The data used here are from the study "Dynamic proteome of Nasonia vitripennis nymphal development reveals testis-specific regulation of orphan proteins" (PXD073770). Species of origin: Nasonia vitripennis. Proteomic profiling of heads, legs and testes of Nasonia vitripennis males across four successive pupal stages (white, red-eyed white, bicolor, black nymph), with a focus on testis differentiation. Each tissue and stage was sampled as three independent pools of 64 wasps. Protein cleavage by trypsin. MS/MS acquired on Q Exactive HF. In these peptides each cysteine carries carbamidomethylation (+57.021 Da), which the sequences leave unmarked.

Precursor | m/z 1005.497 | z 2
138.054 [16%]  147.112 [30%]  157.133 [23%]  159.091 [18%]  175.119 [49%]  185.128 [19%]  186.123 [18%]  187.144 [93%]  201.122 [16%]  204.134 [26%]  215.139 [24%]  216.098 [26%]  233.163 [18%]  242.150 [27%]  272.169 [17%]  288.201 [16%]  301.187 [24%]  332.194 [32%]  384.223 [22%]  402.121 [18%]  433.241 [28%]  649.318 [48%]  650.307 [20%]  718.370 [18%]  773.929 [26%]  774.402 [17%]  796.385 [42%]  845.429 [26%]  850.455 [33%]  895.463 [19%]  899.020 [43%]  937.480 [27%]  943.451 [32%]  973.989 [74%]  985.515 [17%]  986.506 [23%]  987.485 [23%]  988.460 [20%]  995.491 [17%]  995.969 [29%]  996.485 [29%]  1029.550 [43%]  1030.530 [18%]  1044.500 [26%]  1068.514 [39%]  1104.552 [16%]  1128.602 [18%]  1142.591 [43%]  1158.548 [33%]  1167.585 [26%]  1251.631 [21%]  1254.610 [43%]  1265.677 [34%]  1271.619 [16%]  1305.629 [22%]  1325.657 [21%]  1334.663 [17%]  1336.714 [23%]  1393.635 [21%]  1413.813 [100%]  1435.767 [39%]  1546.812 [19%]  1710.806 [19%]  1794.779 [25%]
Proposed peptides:
1. GLSQANNASVMSPSSWFVK (0.90)
Mods: none
Theoretical neutral mass: 2008.9677 Da
Share of listed intensity explained: 15%
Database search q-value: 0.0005
Observed mass: 2008.979 Da
Residues the ladder does not order: G1-N7, P13-V18
Fragment matches:
138.054 [16%][?]  147.112 [30%][y1]  157.133 [23%][?]  159.091 [18%][W immonium]  175.119 [49%][?]  185.128 [19%][?]  186.123 [18%][?]  187.144 [93%][?]  201.122 [16%][?]  204.134 [26%][?]  215.139 [24%][?]  216.098 [26%][?]  233.163 [18%][?]  242.150 [27%][?]  272.169 [17%][?]  288.201 [16%][?]  301.187 [24%][?]  332.194 [32%][?]  384.223 [22%][?]  402.121 [18%][?]  433.241 [28%][?]  649.318 [48%][?]  650.307 [20%][?]  718.370 [18%][?]  773.929 [26%][?]  774.402 [17%][?]  796.385 [42%][?]  845.429 [26%][?]  850.455 [33%][y7]  895.463 [19%][?]  899.020 [43%][?]  937.480 [27%][y8]  943.451 [32%][?]  973.989 [74%][?]  985.515 [17%][?]  986.506 [23%][?]  987.485 [23%][?]  988.460 [20%][?]  995.491 [17%][?]  995.969 [29%][?]  996.485 [29%][precursor-H2O++]  1029.550 [43%][?]  1030.530 [18%][?]  1044.500 [26%][?]  1068.514 [39%][y9]  1104.552 [16%][?]  1128.602 [18%][?]  1142.591 [43%][?]  1158.548 [33%][?]  1167.585 [26%][y10]  1251.631 [21%][?]  1254.610 [43%][y11]  1265.677 [34%][?]  1271.619 [16%][?]  1305.629 [22%][?]  1325.657 [21%][y12]  1334.663 [17%][?]  1336.714 [23%][?]  1393.635 [21%][?]  1413.813 [100%][?]  1435.767 [39%][?]  1546.812 [19%][?]  1710.806 [19%][?]  1794.779 [25%][?]